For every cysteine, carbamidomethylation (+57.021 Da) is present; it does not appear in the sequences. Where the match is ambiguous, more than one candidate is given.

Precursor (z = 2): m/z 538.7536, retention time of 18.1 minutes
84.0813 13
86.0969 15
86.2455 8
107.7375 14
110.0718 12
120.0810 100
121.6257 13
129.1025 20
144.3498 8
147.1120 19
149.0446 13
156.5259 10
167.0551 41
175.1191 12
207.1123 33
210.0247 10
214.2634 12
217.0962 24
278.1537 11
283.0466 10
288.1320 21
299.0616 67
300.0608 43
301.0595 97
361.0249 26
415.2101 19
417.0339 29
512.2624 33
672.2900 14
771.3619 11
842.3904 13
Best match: FSAVCPHMK - 99%
Modified residues: only the fixed ones | Formula: C47H73N13O12S2 | Calculated mass: 1075.4943 Da | Error: -1.5 ppm | Matched intensity: 44% | Backbone bonds with an ion: 7 of 8 | From protein: Rieske domain-containing protein (ASPBRDRAFT_43625, A0A1L9UKJ0) | Taxon: Aspergillus brasiliensis | Observed mass: 1075.493 Da | Order not fixed by the main ion series: F1-S2
Fragment matches: 147.1120: y1+ | 278.1537: y2+ | 415.2101: y3+ | 512.2624: y4+ | 672.2900: y5+ | 771.3619: y6+ | 842.3904: y7+ | 129.1025: y1-H2O+ | 217.0962: b2-H2O+ | 288.1320: b3-H2O+ | 207.1123: a2+ | 84.0813: imm K-NH3 | 110.0718: imm H | 120.0810: imm F

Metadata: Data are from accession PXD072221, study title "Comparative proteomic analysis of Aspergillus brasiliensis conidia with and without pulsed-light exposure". Sample origin: Aspergillus brasiliensis CBS 101740. Sample details: strain: CBS 101740; material: conidia; treatment: untreated control; dose: 0 J/cm2. Digestion was done with trypsin. MS instrument: Q Exactive HF.